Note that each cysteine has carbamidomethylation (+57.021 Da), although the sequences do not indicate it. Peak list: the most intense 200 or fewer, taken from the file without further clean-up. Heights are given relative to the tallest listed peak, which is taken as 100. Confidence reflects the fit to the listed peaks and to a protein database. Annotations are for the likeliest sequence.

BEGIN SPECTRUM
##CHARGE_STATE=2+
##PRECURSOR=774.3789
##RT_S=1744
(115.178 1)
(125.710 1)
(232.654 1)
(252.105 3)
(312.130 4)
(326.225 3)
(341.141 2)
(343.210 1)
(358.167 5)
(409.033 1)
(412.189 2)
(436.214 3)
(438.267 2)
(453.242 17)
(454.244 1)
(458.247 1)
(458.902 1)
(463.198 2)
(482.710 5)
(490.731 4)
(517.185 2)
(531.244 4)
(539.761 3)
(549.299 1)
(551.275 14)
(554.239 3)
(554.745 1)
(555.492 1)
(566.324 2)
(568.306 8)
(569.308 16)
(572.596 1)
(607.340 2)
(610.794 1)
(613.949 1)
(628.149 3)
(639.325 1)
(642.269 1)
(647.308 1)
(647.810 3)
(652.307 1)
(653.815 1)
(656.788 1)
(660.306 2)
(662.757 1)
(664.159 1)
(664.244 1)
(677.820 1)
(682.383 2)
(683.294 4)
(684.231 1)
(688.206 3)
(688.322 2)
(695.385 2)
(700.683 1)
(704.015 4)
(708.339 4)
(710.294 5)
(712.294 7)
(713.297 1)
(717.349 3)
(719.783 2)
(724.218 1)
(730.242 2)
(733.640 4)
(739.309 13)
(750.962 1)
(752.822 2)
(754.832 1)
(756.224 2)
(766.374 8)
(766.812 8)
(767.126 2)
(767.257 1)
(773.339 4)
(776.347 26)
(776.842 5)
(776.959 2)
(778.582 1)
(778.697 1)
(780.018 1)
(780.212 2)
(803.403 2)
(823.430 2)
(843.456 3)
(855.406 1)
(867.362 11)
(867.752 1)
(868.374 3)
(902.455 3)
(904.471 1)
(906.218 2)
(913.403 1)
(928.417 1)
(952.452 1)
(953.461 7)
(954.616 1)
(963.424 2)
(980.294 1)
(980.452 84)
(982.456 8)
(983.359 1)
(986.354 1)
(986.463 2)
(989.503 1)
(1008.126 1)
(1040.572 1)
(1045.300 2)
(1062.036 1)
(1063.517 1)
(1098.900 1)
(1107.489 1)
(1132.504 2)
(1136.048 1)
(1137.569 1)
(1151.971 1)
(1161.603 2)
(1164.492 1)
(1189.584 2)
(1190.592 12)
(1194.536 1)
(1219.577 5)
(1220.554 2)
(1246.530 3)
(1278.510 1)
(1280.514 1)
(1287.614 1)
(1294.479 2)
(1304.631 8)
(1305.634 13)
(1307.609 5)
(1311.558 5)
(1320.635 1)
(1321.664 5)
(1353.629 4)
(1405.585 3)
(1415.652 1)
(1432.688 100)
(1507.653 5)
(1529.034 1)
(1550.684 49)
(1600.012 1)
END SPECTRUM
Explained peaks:
- y3, 358.167
- y5, 568.306
- b3, 252.105
- b5, 463.198
- b7, 739.309
- b8, 867.362
- b9, 980.452
- b9²⁺, 490.731
- b11, 1190.592
- b12, 1304.631
- b13, 1432.688
- y3-NH3, 341.141
- y4-H2O, 453.242
- y5-NH3, 551.275
- b9-NH3, 963.424
- b12-NH3, 1287.614
- b13-NH3, 1415.652
- b13-NH3²⁺, 708.339
- a9, 952.452
- LPIN internal, 438.267
- y4-H2O+i, 454.244
- b12+i, 1305.634
Peptide matches:
1. HGGPNFEQLPINQP (confident, 99%)
Chemical formula: C69H102N20O21
Calculated mass: 1546.7528 Da
Precursor mass error: -6.2 ppm
Share of listed intensity explained: 48%
Backbone bonds with an ion: 8 of 13
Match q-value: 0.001
From protein: Catalase (PDIGIT_LOCUS8068, A0A9W4UIM9)
Protein's organism: Periconia digitata
Observed mass: 1546.743 Da

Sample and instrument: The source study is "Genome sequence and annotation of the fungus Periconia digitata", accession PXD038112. The sample comes from Periconia digitata. Recorded for this sample: strain: Y3 (CNCM I-4278); material: mycelium. Digest: trypsin. These spectra were measured on timsTOF Pro.